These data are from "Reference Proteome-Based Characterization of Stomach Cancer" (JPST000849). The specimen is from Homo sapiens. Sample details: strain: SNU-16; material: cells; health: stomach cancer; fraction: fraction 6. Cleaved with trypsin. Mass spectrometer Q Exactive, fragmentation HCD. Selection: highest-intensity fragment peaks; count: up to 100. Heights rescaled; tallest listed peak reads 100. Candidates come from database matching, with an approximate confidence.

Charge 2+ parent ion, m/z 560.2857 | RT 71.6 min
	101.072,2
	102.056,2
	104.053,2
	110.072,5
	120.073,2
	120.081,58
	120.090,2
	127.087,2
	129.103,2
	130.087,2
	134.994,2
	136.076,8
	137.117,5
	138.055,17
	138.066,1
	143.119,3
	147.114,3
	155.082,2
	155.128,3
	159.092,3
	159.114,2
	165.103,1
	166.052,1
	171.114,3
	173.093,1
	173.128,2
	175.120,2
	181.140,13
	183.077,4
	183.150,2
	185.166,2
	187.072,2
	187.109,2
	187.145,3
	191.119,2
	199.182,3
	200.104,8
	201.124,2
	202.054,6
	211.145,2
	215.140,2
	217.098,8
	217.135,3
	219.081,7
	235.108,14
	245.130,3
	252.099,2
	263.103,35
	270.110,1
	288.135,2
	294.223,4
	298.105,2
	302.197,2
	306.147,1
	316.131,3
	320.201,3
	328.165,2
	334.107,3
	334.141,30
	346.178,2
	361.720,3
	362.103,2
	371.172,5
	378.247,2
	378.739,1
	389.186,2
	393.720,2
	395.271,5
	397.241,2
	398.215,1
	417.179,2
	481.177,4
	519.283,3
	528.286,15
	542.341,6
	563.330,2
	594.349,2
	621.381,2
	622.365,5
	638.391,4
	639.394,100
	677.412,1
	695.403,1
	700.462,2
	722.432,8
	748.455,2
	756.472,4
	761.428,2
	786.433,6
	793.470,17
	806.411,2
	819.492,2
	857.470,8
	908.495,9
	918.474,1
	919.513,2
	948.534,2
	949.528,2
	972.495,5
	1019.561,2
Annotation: 181.14 (y1); 294.22 (y2); 395.27 (y3); 542.34 (y4); 639.39 (y5); 320.20 (y5^2+); 786.43 (y6); 393.72 (y6^2+); 857.47 (y7); 972.50 (y8); 263.10 (b2); 334.14 (b3); 481.18 (b4); 378.25 (y3-NH3); 621.38 (y5-H2O); 622.37 (y5-NH3); 722.43 (y6-CH4SO); 361.72 (y6-CH4SO^2+); 793.47 (y7-CH4SO); 908.50 (y8-CH4SO); 316.13 (b3-H2O); 417.18 (b4-CH4SO); 235.11 (a2); 306.15 (a3); 528.29 (p-CH4SO^2+); 187.07 (int. DA); 187.15 (int. TL-CO); 215.14 (int. TL); 217.14 (int. PF-CO); 219.08 (int. AM[Oxidation]); 245.13 (int. PF); 328.17 (int. PFT-H2O); 334.11 (int. DAM[Oxidation]); 346.18 (int. PFT); 104.05 (immonium M); 120.08 (immonium F)
Top hit: FDAM[Oxidation]PFTLR[Label:13C(6)]
How sure: 99%
Chemical formula: C45[13C]6H76N12O14S | Calculated monoisotopic mass: 1118.5526 Da | Species: Homo sapiens | Measured neutral mass: 1118.557 Da | Order not shown by the fragments: none